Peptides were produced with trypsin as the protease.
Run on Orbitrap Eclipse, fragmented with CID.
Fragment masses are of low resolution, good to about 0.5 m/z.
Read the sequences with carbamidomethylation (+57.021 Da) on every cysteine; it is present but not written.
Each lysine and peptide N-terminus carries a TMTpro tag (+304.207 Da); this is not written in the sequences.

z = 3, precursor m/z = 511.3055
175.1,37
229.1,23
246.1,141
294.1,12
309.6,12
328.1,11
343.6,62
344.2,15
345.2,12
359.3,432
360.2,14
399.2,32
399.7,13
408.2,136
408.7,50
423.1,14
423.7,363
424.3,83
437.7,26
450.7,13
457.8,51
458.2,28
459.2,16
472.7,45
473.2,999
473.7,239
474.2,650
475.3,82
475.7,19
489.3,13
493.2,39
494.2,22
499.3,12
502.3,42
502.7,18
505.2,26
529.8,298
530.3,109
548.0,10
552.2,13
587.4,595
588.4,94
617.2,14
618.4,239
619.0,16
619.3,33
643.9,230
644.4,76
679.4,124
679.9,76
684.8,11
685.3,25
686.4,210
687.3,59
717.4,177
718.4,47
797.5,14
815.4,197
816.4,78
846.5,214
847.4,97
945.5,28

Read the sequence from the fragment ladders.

The 3+ precursor at m/z 511.3055 corresponds to a neutral mass of 1530.895 Da.

y series, C-terminal residue first, counted from water plus a proton (19.018):
y1 175.1: +156.1 = R
y2 246.1: +71.0 = A
y3 359.3: +113.2 = L/I
y4 474.2: +114.9 = D
y6 686.4: +212.2 = a gap (could be D + P, or L/I + V, in either order)
y7 815.4: +129.0 = E
Delta (MH+ - last y): 716.5 = a gap, not read here

b ions, from the N-terminus, starting at a proton (1.007):
b? 618.4: +617.4 = a gap, not read here
b? 717.4: +99.0 = V
b? 846.5: +129.1 = E
b? 945.5: +99.0 = V

Given the precursor mass, the b ion at 945.5 and the y ion at 474.2 break bonds that are 113.2 apart: L/I

What the steps support is [gap 617.4]VEVLDLAR; they leave the rest open. Any L could be I.

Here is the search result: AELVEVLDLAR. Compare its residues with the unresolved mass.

[TMTpro]-AEL accounts for the 617.4 gap (calc. 617.371).
Whole peptide: calculated 1530.894 Da, measured 1530.895.

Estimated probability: 99%
Peak assignments:
m/z 175.1: y1
m/z 229.1: y2-NH3
m/z 246.1: y2
m/z 343.6: y6++
m/z 359.3: y3
m/z 360.2: y3 M+1
m/z 399.2: y7-H2O++
m/z 408.2: y7++
m/z 423.7: b5++
m/z 457.8: y8++
m/z 473.2: b6++
m/z 474.2: y4
m/z 475.3: y4 M+1
m/z 529.8: b7++
m/z 587.4: y5 or b8++
m/z 618.4: b3
m/z 643.9: b9++
m/z 679.4: b10++
m/z 686.4: y6
m/z 687.3: y6 M+1
m/z 717.4: b4
m/z 718.4: b4 M+1
m/z 815.4: y7
m/z 816.4: y7 M+1
m/z 846.5: b5
m/z 847.4: b5 M+1
m/z 945.5: b6